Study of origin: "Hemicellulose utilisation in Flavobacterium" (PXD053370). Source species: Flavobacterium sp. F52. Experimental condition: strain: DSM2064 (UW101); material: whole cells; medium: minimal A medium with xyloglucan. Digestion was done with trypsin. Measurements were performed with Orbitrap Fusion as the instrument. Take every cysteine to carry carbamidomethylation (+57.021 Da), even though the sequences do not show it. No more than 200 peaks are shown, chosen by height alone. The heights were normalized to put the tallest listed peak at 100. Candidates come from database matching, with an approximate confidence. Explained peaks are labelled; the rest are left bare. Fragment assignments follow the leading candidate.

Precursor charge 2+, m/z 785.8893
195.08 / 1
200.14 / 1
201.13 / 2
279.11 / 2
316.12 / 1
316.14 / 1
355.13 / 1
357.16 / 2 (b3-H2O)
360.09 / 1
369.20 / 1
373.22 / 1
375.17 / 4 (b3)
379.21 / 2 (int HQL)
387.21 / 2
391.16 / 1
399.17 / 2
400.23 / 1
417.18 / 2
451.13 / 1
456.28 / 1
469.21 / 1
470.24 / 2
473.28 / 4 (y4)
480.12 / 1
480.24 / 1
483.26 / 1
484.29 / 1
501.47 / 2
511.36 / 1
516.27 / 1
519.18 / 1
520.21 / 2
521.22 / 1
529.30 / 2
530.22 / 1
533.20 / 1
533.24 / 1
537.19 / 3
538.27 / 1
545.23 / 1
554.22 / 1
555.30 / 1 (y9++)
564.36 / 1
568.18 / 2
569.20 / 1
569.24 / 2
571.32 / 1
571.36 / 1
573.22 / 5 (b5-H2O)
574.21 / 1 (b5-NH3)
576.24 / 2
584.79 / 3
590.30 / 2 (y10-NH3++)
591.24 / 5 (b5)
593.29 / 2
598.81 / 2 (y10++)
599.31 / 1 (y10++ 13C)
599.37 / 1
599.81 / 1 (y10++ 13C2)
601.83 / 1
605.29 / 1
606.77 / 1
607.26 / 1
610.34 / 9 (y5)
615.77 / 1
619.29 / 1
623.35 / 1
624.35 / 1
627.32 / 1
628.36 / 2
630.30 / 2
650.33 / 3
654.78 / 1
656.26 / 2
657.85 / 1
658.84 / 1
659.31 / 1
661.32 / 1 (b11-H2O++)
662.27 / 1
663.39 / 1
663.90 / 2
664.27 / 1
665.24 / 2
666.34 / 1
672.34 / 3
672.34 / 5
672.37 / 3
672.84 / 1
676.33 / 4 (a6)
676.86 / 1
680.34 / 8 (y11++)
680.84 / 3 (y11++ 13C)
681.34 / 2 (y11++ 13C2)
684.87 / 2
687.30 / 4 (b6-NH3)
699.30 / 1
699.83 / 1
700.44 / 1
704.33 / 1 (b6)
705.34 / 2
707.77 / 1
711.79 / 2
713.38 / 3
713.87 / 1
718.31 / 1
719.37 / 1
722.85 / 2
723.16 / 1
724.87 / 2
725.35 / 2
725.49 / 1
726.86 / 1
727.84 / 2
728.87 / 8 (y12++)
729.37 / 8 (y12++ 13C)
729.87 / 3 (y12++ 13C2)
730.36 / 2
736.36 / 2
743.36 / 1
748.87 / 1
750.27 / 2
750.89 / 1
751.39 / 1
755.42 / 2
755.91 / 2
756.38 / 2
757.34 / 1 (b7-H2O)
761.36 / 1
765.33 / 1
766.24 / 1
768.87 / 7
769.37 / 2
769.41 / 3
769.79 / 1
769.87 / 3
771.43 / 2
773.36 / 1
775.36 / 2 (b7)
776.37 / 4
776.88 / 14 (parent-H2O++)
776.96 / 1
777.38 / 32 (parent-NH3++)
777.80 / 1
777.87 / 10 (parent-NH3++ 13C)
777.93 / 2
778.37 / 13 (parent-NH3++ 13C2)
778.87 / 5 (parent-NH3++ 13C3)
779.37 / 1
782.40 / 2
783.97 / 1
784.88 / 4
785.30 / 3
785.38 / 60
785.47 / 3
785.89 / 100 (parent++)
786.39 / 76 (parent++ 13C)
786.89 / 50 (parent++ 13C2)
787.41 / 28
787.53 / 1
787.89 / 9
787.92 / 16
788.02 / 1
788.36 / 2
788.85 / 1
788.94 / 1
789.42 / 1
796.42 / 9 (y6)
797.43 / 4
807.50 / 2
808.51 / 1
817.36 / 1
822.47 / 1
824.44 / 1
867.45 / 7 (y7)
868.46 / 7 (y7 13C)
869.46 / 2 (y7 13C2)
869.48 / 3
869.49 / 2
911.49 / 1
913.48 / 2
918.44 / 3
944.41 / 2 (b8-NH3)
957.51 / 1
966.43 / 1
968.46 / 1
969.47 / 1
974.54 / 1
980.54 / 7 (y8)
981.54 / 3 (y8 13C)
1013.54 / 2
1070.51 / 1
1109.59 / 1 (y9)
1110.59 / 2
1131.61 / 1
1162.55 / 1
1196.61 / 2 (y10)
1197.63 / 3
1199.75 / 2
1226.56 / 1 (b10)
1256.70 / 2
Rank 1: NPYSEIAWHQLGR
Estimated probability: 0.99
Lower-ranked matches: none
Calculated monoisotopic mass: 1569.7688 Da; Precursor mass error: -3.0 ppm; Matched intensity: 54%; Cleavages seen: 10 of 12; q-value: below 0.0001; Stretches of unproven order: L11-R13